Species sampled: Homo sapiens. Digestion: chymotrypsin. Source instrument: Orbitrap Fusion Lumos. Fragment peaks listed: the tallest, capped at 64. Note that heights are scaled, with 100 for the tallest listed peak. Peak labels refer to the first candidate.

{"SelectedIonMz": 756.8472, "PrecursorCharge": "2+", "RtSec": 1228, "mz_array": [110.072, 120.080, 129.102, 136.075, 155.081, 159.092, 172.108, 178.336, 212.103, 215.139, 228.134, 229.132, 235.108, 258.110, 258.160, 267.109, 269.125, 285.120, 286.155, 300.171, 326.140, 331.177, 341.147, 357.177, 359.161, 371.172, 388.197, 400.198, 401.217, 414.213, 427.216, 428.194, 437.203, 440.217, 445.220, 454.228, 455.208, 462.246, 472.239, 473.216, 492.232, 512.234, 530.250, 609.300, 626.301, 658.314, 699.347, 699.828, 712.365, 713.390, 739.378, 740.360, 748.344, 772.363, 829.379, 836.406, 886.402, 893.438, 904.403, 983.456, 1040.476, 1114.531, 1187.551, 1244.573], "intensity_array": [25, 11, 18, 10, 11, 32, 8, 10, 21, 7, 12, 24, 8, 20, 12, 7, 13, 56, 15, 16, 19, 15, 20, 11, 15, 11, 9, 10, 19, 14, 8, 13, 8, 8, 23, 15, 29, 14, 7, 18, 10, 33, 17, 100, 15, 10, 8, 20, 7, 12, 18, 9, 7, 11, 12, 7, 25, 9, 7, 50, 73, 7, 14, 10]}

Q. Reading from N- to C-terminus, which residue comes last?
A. Glutamate, symbol E.

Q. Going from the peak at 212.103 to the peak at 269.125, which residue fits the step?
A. They sit 57.022 apart, and that matches glycine (G) (residue mass 57.021).

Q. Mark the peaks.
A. 285.120 [y2 +HE], 609.300 [y6], 772.363 [y7 +Y], 829.379 [y8 +G], 886.402 [y9 +G], 983.456 [y10 +P], 492.232 [y10(2+)], 1040.476 [y11 +G], 1187.551 [y12 +F], 1244.573 [y13 +G], 699.828 [y15(2+) +PG], 212.103 [b3 +GGP], 269.125 [b4 +G], 473.216 [b6 +GF], 904.403 [b11], 267.109 [y2-H2O], 455.208 [b6-H2O], 512.234 [b7-H2O], 445.220 [a6], 748.344 [precursor-NH3(2+)], 155.081 [internal-GP], 228.134 [internal-GGI], 462.246 [internal-PGGIH], 110.072 [Imm-H], 120.080 [Imm-F], 136.075 [Imm-Y]

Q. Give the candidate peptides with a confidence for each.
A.
#1 GGPGGFGPGGYPGGIHE, probability 99%

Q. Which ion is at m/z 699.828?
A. m/z 699.828: y15(2+), the last 15 residues (PGGFGPGGYPGGIHE), charge 2+.